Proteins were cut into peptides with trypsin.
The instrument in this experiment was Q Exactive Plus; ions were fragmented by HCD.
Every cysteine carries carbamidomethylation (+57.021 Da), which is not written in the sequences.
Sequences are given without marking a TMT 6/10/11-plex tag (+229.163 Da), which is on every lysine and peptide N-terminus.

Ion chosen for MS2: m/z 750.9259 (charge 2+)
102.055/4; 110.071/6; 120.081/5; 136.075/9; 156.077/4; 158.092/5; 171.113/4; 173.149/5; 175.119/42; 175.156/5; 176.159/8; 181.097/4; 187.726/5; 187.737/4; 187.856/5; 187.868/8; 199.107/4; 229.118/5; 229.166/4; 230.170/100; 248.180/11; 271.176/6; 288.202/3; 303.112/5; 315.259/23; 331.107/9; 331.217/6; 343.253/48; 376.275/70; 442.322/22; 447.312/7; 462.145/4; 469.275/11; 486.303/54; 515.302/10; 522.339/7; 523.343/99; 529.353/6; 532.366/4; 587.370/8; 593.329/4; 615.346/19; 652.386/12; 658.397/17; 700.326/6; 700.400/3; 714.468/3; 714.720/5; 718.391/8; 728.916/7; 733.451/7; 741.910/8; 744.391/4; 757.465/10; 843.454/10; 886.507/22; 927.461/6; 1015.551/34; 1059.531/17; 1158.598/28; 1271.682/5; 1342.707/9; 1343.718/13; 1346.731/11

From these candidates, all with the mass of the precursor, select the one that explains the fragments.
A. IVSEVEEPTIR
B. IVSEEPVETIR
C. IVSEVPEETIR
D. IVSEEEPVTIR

It's A: IVSEVEEPTIR.

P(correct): 0.99
Interpreted peaks:
m/z 230.170: cleaved tag
m/z 486.303: y4+
m/z 343.253: b1+
m/z 175.119: y1+
m/z 1015.551: b7+
m/z 1158.598: y10+
m/z 315.259: a1+
m/z 442.322: b2+
m/z 886.507: b6+
m/z 615.346: y5+
m/z 1059.531: y9+
m/z 658.397: b4+
m/z 469.275: y4-NH3+
m/z 757.465: b5+
m/z 843.454: y7+
m/z 271.176: y2-NH3+
m/z 529.353: b3+
m/z 229.118: int(EV)
m/z 158.092: y1-NH3+
m/z 102.055: Imm-E
m/z 181.097: int(PT-H2O)
m/z 199.107: int(PT)
m/z 744.391: y6+
m/z 171.113: int(PT-CO)
m/z 288.202: y2+